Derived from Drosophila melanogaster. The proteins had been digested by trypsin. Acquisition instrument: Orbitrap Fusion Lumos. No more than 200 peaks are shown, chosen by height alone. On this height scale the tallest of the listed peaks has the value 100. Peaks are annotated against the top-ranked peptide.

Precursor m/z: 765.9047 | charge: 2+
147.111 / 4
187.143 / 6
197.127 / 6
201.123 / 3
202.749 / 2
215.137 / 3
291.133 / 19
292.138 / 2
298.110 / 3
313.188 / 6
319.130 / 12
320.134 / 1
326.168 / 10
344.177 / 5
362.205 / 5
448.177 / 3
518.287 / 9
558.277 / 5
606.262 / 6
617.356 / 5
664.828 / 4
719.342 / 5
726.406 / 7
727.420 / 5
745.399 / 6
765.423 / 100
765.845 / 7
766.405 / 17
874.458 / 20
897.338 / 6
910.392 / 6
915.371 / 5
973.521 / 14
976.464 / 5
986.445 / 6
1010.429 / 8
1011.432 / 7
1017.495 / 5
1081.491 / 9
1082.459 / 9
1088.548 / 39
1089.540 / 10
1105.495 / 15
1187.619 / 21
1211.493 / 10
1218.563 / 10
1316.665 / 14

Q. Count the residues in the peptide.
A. 15 residues.

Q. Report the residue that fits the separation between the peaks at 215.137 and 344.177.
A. The peaks are 129.040 apart, matching glutamate (E) with residue mass 129.043.

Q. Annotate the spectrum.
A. y1 (147.11) | a2 (187.14) | b2-H2O (197.13) | y2-NH3 (201.12) | b2 (215.14) | b3-H2O (326.17) | b3 (344.18) | y4 (362.21) | y6 (518.29) | b5 (558.28) | y7 (617.36) | y8 (745.40) | y9 (874.46) | y10 (973.52) | y11 (1088.55) | y12 (1187.62) | y13 (1316.67)

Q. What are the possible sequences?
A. LTEVDVEQVGVSGAK
Probability correct: 99%

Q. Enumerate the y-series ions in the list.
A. y1, y4, y6, y7, y8, y9, y10, y11, y12 and y13.

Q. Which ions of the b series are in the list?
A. b2, b3 and b5.